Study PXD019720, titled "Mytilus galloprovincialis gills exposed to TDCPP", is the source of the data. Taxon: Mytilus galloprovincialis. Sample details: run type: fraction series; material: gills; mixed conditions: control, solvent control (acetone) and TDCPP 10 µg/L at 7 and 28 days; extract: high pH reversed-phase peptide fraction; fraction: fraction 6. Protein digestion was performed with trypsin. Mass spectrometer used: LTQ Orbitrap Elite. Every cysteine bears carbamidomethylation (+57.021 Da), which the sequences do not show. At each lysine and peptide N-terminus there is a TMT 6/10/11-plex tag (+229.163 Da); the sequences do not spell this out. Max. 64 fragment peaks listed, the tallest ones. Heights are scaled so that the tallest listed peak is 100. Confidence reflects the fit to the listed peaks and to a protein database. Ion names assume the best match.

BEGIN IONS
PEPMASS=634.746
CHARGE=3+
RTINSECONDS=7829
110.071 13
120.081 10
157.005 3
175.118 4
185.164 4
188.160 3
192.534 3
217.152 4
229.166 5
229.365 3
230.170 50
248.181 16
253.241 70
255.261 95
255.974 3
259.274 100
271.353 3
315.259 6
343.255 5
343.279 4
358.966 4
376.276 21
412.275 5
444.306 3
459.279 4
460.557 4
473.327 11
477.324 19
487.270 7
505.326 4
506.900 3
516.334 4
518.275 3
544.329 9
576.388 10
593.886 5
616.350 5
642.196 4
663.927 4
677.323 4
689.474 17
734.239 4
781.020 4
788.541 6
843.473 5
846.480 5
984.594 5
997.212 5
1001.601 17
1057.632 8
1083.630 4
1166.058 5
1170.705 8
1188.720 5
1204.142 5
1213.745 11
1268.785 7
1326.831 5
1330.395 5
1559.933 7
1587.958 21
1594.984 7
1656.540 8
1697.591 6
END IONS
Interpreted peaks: 376.276 y1, 477.324 y2, 576.388 y3, 689.474 y4, 788.541 y5, 343.255 b1, 1001.601 b5, 1213.745 b7, 1326.831 b8, 663.927 b8^2, 984.594 b5-NH3, 315.259 a1, 444.306 a2, 230.170 intact tag
Best candidate: LEKGDIVLVTK - 99%
Calculated monoisotopic mass: 1901.2170 Da
Share of listed intensity explained: 25%
Backbone bonds with an ion: 7 of 10
Protein match: Proto-oncogene C-crk (MGAL_10B014423, A0A8B6EKI7)
Protein's organism: Mytilus galloprovincialis